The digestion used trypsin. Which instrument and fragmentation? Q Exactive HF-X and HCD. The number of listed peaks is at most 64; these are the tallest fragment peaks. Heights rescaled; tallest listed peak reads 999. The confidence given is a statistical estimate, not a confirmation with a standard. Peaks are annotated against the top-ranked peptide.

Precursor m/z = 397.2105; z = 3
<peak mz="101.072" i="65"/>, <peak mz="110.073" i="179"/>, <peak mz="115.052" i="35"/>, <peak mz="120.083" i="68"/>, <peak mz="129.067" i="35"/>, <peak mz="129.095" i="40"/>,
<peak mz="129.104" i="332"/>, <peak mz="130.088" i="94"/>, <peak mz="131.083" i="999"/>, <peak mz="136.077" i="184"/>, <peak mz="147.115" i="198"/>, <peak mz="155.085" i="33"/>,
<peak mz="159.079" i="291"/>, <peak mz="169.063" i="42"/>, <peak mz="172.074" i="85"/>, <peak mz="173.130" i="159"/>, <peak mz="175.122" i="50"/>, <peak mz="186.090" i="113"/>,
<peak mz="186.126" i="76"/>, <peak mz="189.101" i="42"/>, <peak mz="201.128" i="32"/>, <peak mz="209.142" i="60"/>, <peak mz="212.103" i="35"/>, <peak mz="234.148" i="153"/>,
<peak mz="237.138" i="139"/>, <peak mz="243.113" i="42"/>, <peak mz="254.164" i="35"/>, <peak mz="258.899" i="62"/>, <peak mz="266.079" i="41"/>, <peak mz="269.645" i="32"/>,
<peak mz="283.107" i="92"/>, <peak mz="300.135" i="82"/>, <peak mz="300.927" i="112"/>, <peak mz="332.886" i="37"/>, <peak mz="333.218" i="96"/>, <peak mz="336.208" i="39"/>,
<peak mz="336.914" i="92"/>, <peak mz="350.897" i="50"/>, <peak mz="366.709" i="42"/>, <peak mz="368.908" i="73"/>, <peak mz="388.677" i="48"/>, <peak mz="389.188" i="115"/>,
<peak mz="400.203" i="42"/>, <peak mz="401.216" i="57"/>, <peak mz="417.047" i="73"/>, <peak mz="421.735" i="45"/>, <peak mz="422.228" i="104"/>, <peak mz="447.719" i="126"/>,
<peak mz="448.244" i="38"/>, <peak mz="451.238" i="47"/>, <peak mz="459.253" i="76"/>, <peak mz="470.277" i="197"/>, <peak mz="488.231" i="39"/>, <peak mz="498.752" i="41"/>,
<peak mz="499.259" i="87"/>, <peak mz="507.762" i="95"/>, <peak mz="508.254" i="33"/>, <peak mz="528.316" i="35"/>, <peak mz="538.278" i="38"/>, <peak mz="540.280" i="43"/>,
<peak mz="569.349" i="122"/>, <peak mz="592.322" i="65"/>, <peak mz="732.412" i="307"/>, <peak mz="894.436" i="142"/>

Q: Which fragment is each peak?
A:
mz,ion
101.072,imm Q
110.073,imm H
129.104,y(1)-H2O+
130.088,y(1)-NH3+
131.083,a(2)+
136.077,imm Y
147.115,y(1)+
159.079,b(2)+
172.074,NG internal
186.090,AN internal
209.142,VH-CO internal
234.148,y(2)+
237.138,VH internal
243.113,ANG internal
300.135,NGQ internal
333.218,y(3)+
336.208,VHV internal
366.709,y(6)++
400.203,YVH internal
421.735,y(7)-H2O++
422.228,y(7)-NH3++
459.253,y(8)++
470.277,y(4)+
507.762,y(9)-NH3++
569.349,y(5)+
732.412,y(6)+

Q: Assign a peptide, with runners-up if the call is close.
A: SANGQYVHVSK
How sure: 0.99

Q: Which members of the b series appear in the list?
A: b2.